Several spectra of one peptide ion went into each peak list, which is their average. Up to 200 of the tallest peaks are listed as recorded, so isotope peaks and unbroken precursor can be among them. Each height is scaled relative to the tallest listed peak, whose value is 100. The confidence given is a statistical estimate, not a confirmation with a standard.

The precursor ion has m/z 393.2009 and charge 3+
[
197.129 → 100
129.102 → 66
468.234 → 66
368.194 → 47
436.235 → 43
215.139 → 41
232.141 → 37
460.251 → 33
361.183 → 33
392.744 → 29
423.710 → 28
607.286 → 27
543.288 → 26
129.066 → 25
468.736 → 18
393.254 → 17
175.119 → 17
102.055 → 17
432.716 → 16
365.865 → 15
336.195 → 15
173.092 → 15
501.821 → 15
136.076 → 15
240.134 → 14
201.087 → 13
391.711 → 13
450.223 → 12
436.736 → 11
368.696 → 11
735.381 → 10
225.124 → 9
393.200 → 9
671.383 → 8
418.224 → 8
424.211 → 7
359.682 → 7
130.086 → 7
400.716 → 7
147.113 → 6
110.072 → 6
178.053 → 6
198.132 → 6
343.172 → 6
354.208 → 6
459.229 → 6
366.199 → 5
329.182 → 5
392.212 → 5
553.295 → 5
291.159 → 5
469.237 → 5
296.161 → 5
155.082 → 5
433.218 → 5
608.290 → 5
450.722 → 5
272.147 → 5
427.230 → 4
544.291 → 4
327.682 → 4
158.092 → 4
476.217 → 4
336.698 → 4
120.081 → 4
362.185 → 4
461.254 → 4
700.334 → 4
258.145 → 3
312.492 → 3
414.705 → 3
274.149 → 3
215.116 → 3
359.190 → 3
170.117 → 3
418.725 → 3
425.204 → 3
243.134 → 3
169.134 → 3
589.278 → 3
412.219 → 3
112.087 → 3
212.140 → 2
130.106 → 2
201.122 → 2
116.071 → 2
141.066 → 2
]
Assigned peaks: 175.119 y1, 232.141 y2, 361.183 y3, 460.251 y4, 607.286 y5, 735.381 y6, 368.194 y6++, 432.716 y7++, 468.234 y8++, 312.492 y8+++, 243.134 b2, 158.092 y1-NH3, 215.116 y2-NH3, 343.172 y3-H2O, 543.288 y5-CH4SO, 589.278 y5-H2O, 671.383 y6-CH4SO, 336.195 y6-CH4SO++, 359.190 y6-H2O++, 400.716 y7-CH4SO++, 423.710 y7-H2O++, 436.235 y8-CH4SO++, 459.229 y8-H2O++, 225.124 b2-H2O, 296.161 b3-H2O, 425.204 b4-H2O, 553.295 b5-H2O, 700.334 b6-H2O, 102.055 a1, 215.139 a2, 393.200 precursor+++, 173.092 internal AE-CO, 201.087 internal AE, 240.134 internal EK-H2O, 258.145 internal EK, 329.182 internal AEK, 476.217 internal AEKM(ox), 112.087 imm. R-NH3, 336.698 y6-CH4SO++ iso1, 362.185 y3 iso1, 368.696 y6++ iso1, 424.211 y7-H2O++ iso1, 433.218 y7++ iso1, 436.736 y8-CH4SO++ iso1, 461.254 y4 iso1, 468.736 y8++ iso1, 469.237 y8++ iso2, 544.291 y5-CH4SO iso1, 608.290 y5 iso1
First choice: EIAEKM(ox)VEGR (0.99)
Modifications: oxidation on M6; Matched intensity: 61%; Bonds covered: 8 of 9; Protein match: Elongation factor Ts (tsf, P0A6P1); Position in protein: 210-219; Residues whose order the peaks leave open: E1-I2

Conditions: organism=Escherichia coli. Note that fragmentation was by HCD.